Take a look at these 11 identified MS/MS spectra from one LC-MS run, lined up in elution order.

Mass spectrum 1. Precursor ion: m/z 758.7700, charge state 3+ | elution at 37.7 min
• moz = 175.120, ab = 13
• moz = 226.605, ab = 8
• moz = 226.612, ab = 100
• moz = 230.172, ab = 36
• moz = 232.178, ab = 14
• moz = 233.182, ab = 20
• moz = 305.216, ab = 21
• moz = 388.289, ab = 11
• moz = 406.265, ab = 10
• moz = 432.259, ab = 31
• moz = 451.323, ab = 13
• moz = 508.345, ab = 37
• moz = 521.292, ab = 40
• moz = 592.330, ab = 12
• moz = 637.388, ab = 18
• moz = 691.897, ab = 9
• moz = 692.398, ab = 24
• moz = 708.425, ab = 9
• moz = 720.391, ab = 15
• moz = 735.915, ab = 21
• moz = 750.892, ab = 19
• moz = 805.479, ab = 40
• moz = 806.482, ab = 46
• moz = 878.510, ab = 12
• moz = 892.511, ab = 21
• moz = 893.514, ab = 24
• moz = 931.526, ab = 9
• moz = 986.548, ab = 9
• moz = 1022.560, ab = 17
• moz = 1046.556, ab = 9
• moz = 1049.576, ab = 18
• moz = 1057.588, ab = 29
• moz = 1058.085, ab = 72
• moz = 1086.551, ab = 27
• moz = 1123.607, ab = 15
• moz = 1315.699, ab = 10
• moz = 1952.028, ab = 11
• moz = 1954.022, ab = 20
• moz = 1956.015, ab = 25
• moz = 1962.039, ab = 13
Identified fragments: 451.32 y1 +K(tmtpro), 508.35 y2 +G, 637.39 y3 +E, 708.43 y4 +A, 805.48 y5 +P, 892.51 y6 +S, 406.27 b1 +(tmtpro)-T, 521.29 b2 +D, 592.33 b3 +A, 720.39 b4 +Q, 691.90 b7(2+) +K(tmtpro)TE, 692.40 a4, 305.22 cleaved tag, 893.51 y6 13C
Leading candidate: (tmtpro)-TDAQK(tmtpro)TESPAEGK(tmtpro)
Confidence in the match: 99%
Error: +8.7 ppm
Matched intensity: 32%
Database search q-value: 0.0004
Order taken from the database: K5-E7

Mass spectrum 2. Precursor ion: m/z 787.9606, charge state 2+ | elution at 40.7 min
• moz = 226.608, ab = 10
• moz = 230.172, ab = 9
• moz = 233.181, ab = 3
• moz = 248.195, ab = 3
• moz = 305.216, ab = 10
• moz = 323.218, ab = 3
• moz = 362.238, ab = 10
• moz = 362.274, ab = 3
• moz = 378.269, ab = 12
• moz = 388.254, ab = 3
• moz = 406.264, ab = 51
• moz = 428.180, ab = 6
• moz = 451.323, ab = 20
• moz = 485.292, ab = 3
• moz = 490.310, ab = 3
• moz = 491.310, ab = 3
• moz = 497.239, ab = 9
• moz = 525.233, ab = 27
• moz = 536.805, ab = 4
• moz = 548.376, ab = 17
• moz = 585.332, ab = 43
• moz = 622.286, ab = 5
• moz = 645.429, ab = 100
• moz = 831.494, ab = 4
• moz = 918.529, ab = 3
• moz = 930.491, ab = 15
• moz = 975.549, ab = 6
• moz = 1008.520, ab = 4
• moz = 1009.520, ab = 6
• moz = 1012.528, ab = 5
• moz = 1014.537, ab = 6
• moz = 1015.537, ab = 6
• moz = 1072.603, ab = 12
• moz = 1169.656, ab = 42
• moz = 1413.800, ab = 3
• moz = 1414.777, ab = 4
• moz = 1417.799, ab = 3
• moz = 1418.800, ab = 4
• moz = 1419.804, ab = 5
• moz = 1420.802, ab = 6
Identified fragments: 451.32 y1 +K(tmtpro), 548.38 y2 +P, 645.43 y3 +P, 831.49 y5 +GE, 918.53 y6 +S, 975.55 y7 +G, 1072.60 y8 +P, 536.81 y8(2+), 1169.66 y9 +P, 585.33 y9(2+), 406.26 b1 +(tmtpro)-T, 930.49 b7, 378.27 a1, 428.18 internal-PGSGE, 525.23 internal-PPGSGE, 305.22 cleaved tag
Leading candidate: (tmtpro)-TPPGSGEPPK(tmtpro)
Confidence in the match: 99%
Error: +6.7 ppm
Matched intensity: 76%
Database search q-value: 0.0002
From protein: Microtubule-associated protein tau (Mapt, P10637)
Organism: Mus musculus
Order taken from the database: G6-E7

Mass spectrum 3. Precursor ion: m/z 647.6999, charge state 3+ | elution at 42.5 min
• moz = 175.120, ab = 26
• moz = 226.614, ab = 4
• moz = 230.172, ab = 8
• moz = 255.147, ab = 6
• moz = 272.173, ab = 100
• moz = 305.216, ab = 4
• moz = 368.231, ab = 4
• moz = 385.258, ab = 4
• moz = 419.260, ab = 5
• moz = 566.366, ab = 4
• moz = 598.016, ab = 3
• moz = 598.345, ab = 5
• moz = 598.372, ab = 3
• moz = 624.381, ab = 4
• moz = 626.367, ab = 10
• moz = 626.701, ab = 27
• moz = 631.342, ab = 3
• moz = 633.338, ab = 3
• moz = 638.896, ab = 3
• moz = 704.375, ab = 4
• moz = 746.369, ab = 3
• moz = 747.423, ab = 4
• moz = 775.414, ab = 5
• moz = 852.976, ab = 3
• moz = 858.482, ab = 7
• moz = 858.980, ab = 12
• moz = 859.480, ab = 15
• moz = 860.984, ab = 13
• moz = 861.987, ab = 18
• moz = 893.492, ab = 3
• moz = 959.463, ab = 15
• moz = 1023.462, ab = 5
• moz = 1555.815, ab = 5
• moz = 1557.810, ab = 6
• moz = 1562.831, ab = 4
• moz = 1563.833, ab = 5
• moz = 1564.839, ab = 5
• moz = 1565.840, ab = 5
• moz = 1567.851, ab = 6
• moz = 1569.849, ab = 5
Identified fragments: 175.12 y1 +R, 385.26 y3 +PI, 598.37 y6 +GGV, 566.37 y8(2+) +K(tmtpro)T, 368.23 y3-17, 631.34 b3-64, 746.37 b4-64, 626.37 parent-64(3+), 305.22 cleaved tag
Leading candidate: (tmtpro)-M(ox)QDDK(tmtpro)TGGVPIR
Confidence in the match: 90%
Error: +6.8 ppm
Matched intensity: 16%
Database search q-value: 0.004
From protein: Regulator of G-protein signaling 6 (Rgs6, Q9Z2H2)
Organism: Mus musculus
Order taken from the database: M1-D4, K5-T6, G7-V9, P10-I11

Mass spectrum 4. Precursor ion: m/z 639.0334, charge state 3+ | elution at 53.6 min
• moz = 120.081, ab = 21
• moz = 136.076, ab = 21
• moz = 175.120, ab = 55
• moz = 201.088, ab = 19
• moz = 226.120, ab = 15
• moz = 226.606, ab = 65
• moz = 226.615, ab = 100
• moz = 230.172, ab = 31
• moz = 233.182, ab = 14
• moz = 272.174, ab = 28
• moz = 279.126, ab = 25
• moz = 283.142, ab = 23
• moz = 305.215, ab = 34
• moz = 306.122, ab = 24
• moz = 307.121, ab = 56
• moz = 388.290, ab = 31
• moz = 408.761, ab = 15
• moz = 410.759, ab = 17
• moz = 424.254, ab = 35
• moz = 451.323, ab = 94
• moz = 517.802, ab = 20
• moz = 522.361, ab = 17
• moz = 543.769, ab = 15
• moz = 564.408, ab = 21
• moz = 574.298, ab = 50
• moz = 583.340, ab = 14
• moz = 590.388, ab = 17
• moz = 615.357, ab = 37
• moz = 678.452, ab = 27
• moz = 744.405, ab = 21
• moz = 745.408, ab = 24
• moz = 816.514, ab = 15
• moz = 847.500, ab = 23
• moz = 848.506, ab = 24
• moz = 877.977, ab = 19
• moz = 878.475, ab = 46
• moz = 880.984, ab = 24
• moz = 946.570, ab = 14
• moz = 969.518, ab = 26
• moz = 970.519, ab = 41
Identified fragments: 175.12 y1 +R, 574.30 y5, 744.41 y7 +GI, 969.52 y9 +PQ, 847.50 b5, 424.25 b5(2+), 946.57 b6 +V, 305.22 cleaved tag, 848.51 b5 13C
Leading candidate: (tmtpro)-RGLSEVPQGIPSNTR
Confidence in the match: 90%
Error: +9.2 ppm
Matched intensity: 23%
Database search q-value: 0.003
From protein: Leucine-rich repeat-containing protein 4 (Lrrc4, Q99PH1)
Organism: Mus musculus
Order taken from the database: R1-E5, P7-Q8, G9-I10, P11-T14

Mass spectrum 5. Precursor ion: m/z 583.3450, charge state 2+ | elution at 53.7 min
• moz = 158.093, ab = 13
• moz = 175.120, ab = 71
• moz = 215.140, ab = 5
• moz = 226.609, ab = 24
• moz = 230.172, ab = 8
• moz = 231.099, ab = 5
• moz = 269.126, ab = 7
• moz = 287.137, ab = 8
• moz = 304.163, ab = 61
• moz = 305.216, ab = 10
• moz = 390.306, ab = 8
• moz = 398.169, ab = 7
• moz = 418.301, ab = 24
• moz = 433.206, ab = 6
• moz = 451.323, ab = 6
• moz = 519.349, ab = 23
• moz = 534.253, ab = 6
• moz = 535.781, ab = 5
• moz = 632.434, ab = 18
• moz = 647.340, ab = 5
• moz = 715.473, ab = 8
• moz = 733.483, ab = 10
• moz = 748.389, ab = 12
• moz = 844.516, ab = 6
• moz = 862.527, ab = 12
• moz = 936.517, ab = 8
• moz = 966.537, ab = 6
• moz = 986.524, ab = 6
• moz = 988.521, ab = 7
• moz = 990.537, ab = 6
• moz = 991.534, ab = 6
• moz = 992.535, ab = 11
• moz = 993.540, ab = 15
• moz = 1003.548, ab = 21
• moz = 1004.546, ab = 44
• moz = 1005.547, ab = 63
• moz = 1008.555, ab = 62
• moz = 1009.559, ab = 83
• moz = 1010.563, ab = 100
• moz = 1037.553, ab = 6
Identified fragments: 175.12 y1 +R, 304.16 y2 +E, 433.21 y3 +E, 534.25 y4 +T, 647.34 y5 +L, 748.39 y6 +T, 418.30 b1 +(tmtpro)-L, 519.35 b2 +T, 632.43 b3 +L, 733.48 b4 +T, 862.53 b5 +E, 158.09 y1-17, 287.14 y2-17, 715.47 b4-18, 844.52 b5-18, 390.31 a1, 305.22 cleaved tag
Leading candidate: (tmtpro)-LTLTEER
Confidence in the match: 99%
Error: +6.8 ppm
Matched intensity: 37%
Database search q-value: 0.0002
From protein: Kinesin family member 13B (Kif13b, A0A286YCV9)
Organism: Mus musculus
Order taken from the database: none

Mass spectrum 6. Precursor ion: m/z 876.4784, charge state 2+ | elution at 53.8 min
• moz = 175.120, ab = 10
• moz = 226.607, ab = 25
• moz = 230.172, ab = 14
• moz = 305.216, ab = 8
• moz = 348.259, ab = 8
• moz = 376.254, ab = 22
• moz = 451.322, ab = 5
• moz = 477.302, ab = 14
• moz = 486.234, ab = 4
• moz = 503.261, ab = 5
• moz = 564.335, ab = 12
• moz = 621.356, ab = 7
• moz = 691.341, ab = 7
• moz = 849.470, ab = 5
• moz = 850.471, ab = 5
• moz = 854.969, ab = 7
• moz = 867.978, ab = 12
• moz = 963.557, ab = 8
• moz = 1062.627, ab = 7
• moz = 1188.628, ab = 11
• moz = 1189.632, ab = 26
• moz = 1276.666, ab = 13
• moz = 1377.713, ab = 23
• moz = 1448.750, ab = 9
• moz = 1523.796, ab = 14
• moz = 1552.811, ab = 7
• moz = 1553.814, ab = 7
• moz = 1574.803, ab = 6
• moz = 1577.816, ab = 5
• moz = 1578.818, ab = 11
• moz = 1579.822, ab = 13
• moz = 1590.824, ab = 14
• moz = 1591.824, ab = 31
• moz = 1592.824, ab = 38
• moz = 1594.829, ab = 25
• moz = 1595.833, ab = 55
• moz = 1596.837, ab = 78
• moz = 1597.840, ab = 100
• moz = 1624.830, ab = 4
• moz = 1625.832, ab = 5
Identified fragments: 175.12 y1 +R, 503.26 y5, 691.34 y7 +ST, 1188.63 y12, 376.25 b1 +(tmtpro)-A, 477.30 b2 +T, 564.34 b3 +S, 849.47 b6 +PST, 486.23 y5-17, 348.26 a1, 305.22 cleaved tag, 850.47 b6 13C
Leading candidate: (tmtpro)-ATSPSTLVSTGPSSR
Confidence in the match: 90%
Error: +2.1 ppm
Matched intensity: 16%
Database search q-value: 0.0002
From protein: Microtubule-associated protein 4 (Map4, P27546)
Organism: Mus musculus
Order taken from the database: P4-T6, L7-V8, S9-T10, G11-S14

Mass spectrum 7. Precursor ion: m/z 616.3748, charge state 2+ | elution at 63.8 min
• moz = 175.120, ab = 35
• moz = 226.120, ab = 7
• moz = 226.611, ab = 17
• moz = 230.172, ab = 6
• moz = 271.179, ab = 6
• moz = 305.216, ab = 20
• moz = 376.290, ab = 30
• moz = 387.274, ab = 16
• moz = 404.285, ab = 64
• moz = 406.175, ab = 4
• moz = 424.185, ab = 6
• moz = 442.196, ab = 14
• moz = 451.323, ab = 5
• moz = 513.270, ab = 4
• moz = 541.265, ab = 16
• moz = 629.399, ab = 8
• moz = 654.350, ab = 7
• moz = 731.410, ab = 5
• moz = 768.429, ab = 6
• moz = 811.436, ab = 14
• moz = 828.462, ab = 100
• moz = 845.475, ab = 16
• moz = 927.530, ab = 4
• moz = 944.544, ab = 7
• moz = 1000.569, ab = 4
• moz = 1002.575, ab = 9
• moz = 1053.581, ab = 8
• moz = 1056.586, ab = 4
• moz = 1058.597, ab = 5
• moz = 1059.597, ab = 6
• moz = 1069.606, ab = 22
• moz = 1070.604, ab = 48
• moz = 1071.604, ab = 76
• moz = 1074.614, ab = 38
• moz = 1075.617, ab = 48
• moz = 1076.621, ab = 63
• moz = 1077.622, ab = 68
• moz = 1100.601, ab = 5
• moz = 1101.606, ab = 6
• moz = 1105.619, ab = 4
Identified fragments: 175.12 y1 +R, 387.27 y3 +VI, 731.41 y7, 828.46 y8 +P, 404.29 b1 +(tmtpro)-V, 629.40 b4 +PGA, 845.48 b6 +SE, 944.54 b7 +V, 271.18 y2-17, 811.44 y8-17, 376.29 a1, 226.12 internal-PGA, 442.20 internal-PGASE, 541.27 internal-PGASEV, 305.22 cleaved tag
Leading candidate: (tmtpro)-VPGASEVIR
Confidence in the match: 99%
Error: +7.6 ppm
Matched intensity: 43%
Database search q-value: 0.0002
Order taken from the database: G3-A4, S5-E6

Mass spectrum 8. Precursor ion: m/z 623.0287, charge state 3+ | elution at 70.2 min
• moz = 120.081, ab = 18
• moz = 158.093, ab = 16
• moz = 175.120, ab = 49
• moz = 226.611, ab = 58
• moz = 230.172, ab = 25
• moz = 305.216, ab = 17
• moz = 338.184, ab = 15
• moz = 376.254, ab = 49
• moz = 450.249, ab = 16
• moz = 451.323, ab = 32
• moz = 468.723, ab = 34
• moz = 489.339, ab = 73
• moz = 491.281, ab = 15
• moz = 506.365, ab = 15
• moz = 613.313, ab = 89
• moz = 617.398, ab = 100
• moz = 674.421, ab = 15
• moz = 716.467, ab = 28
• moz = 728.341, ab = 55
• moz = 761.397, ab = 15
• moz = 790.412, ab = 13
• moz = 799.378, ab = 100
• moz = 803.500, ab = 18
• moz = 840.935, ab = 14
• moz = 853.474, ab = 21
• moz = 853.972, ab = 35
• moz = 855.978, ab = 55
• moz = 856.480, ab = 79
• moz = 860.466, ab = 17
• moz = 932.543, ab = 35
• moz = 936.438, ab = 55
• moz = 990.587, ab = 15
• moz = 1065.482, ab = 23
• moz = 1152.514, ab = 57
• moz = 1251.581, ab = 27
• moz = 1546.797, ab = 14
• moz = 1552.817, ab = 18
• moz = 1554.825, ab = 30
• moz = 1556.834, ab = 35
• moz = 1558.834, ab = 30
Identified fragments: 451.32 y1 +K(tmtpro), 990.59 y6, 491.28 b2 +(tmtpro)-GE, 761.40 b4-17, 860.47 b5-17, 305.22 cleaved tag
Leading candidate: (tmtpro)-GEMRVPEEALK(tmtpro)
Confidence in the match: 90%
Error: +6.0 ppm
Matched intensity: 8%
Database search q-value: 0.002
From protein: Centrosomal protein of 170 kDa (Cep170, Q6A065)
Organism: Mus musculus
Order taken from the database: G1-E2, M3-V5, P6-L10
Probable co-eluting peptide: (tmtpro)-ALQVSEHADYAGFR/3 at m/z 623.33, with 175.12 y1, 450.25 y4, 489.34 b2, 613.31 y5, 617.40 b3, 716.47 b4, 728.34 y6, 799.38 y7, 803.50 b5, 932.54 b6, 936.44 y8, 1065.48 y9, 1152.51 y10, 1251.58 y11

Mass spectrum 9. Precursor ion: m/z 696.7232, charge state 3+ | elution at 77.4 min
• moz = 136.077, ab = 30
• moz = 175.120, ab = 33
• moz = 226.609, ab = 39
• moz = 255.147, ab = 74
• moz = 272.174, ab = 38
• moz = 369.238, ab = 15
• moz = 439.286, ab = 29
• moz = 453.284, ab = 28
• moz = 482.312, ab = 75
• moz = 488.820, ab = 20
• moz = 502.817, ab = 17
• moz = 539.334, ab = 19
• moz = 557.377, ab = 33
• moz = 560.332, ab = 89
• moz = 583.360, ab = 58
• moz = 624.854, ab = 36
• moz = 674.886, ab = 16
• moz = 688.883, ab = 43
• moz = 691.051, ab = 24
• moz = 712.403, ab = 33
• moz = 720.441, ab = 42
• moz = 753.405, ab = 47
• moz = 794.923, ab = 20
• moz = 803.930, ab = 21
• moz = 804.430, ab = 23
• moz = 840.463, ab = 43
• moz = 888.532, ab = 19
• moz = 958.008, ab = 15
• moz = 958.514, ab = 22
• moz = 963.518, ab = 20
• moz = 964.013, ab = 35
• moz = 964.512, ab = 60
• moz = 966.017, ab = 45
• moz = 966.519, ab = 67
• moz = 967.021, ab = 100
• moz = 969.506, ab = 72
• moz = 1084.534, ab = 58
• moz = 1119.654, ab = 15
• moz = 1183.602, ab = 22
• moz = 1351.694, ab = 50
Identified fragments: 175.12 y1 +R, 272.17 y2 +P, 482.31 y4 +PL, 583.36 y5 +T, 712.40 y6 +E, 840.46 y7 +Q, 969.51 y8 +E, 1084.53 y9 +D, 1183.60 y10 +V, 1351.69 y12 +PA, 369.24 b3(2+) +(tmtpro)-RLY, 453.28 b5(2+) +PA, 502.82 b6(2+) +V, 1119.65 b7 +D, 560.33 b7(2+), 624.85 b8(2+) +E, 688.88 b9(2+) +Q, 753.41 b10(2+) +E, 803.93 b11(2+) +T, 255.15 y2-17, 557.38 b2-17, 720.44 b3-17, 888.53 b5-17, 794.92 b11-18(2+), 691.05 parent-17(3+), 136.08 Y immonium, 804.43 b11(2+) 13C
Leading candidate: (tmtpro)-RLYPAVDEQETPLPR
Confidence in the match: 99%
Error: +6.8 ppm
Matched intensity: 68%
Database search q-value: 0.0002
From protein: Ran-binding protein 9 (Ranbp9, P69566)
Organism: Mus musculus
Order taken from the database: R1-Y3, P4-A5, P12-L13

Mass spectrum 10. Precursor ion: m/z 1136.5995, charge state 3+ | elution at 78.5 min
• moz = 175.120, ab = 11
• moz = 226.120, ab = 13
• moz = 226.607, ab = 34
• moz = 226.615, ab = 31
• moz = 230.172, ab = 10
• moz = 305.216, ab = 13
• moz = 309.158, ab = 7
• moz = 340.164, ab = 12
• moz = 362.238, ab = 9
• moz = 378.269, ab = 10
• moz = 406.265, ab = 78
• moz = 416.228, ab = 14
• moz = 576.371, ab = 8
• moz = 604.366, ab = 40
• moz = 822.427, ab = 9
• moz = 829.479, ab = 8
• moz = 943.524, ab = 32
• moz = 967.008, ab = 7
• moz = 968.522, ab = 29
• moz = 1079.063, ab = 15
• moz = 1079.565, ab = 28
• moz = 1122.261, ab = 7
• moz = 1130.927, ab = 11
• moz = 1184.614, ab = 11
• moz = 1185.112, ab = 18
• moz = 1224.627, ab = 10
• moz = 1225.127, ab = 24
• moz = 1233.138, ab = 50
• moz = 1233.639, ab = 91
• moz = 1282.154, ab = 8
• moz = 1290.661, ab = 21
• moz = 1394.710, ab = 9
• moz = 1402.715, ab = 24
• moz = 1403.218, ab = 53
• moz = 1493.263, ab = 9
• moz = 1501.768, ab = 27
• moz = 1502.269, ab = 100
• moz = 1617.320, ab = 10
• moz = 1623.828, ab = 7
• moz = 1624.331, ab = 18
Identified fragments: 175.12 y1 +R, 416.23 y4 +PGS, 968.52 y10, 1079.06 y20(2+), 1184.61 y22(2+) +PN, 1233.14 y23(2+) +P, 1402.72 y26(2+) +PQN, 1501.77 y28(2+) +PT, 406.27 b1 +(tmtpro)-T, 604.37 b3 +PT, 829.48 b5 +PQ, 943.52 b6 +N, 1224.63 y23-17(2+), 1493.26 y28-17(2+), 378.27 a1, 576.37 a3, 1130.93 parent-17(3+), 226.12 internal-PQ, 309.16 internal-NPP, 340.16 internal-PQN, 305.22 cleaved tag, 1079.57 y20(2+) 13C, 1185.11 y22(2+) 13C, 1225.13 y23-17(2+) 13C, 1233.64 y23(2+) 13C, 1403.22 y26(2+) 13C
Leading candidate: (tmtpro)-TPTPQNPPNPQSQQSTLYRPPSSLAPGSR
Confidence in the match: 90%
Error: +6.2 ppm
Matched intensity: 70%
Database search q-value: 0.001
From protein: Protein sidekick-2 (Sdk2, Q6V4S5)
Organism: Mus musculus
Order taken from the database: P2-T3, P4-Q5, P8-N9, P10-R19, P20-A25, P26-S28

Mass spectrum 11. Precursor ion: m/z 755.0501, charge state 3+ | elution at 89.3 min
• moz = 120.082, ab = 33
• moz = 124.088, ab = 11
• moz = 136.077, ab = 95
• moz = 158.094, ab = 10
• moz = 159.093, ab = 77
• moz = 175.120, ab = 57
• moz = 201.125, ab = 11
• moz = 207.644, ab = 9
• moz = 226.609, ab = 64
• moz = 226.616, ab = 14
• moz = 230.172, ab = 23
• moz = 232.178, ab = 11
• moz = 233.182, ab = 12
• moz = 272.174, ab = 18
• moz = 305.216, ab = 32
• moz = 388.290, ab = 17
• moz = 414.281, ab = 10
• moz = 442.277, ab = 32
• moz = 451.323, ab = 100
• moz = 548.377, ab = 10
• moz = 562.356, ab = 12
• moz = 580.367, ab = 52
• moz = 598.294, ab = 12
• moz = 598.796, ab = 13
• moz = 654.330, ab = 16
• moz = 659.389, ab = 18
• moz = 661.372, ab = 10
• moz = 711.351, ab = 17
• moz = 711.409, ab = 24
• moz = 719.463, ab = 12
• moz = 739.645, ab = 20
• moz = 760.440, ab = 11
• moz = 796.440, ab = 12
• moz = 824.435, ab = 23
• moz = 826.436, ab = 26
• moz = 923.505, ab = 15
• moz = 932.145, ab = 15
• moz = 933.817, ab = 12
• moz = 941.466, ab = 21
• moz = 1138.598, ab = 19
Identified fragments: 451.32 y1 +K(tmtpro), 580.37 y2 +E, 711.41 y3 +M, 826.44 y4 +D, 442.28 b1 +(tmtpro)-H, 598.29 b7(2+), 562.36 y2-18, 414.28 a1, 136.08 Y immonium, 159.09 W immonium, 305.22 cleaved tag, 598.80 b7(2+) 13C
Leading candidate: (tmtpro)-HTYTSWDLEDMEK(tmtpro)
Confidence in the match: 99%
Error: +7.1 ppm
Matched intensity: 48%
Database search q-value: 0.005
From protein: Rho GTPase-activating protein 32 (Arhgap32, Q811P8)
Organism: Mus musculus
Order taken from the database: T2-D7, L8-E9

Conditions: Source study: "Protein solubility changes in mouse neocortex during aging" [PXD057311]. The sample was taken from Mus musculus. The sample: run type: fraction series; material: neocortex; fraction: basic pH fraction 64. Digested with trypsin. Fragmentation was carried out by HCD, with Orbitrap Exploris 480 as the instrument.